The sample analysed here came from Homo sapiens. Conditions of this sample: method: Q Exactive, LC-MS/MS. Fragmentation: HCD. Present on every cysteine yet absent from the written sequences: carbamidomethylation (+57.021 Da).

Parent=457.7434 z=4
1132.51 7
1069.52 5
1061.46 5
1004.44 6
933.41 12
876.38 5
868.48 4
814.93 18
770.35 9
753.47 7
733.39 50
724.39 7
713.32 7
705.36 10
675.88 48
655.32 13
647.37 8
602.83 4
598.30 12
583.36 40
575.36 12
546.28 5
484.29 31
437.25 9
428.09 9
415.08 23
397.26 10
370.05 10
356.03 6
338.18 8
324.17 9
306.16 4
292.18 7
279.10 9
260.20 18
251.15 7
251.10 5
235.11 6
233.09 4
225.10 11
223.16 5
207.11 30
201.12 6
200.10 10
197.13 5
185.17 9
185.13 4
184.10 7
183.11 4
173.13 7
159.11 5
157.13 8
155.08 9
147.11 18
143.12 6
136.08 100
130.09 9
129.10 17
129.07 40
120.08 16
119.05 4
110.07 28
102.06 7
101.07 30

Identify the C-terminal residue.
It is lysine (K).

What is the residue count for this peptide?
Residues: 18.

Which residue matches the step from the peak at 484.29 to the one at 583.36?
A difference of 99.07 is observed; it matches valine (V), residue mass 99.07.

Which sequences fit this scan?
AGAYDGPRTADGIVSHLK
ID confidence: 99%
Also possible: n/a

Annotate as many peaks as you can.
a2+ at 101.07 | immonium H at 110.07 | b2+ at 129.07 | y1-H2O+ at 129.10 | y1-NH3+ at 130.09 | immonium Y at 136.08 | y1+ at 147.11 | int. GP at 155.08 | b3+ at 200.10 | int. AY-CO at 207.11 | int. HL-CO at 223.16 | int. SH at 225.10 | int. AY at 235.11 | int. YD-CO at 251.10 | int. HL at 251.15 | y2+ at 260.20 | int. YD at 279.10 | y5++ at 292.18 | int. VSH-H2O at 306.16 | int. VSH at 324.17 | int. SHL at 338.18 | y3+ at 397.26 | int. IVSH at 437.25 | y4+ at 484.29 | y5+ at 583.36 | int. PRTADG at 598.30 | y12++ at 647.37 | y13++ at 675.88 | y14-H2O++ at 724.39 | y14++ at 733.39 | y7+ at 753.47 | y15++ at 814.93 | b12+ at 1132.51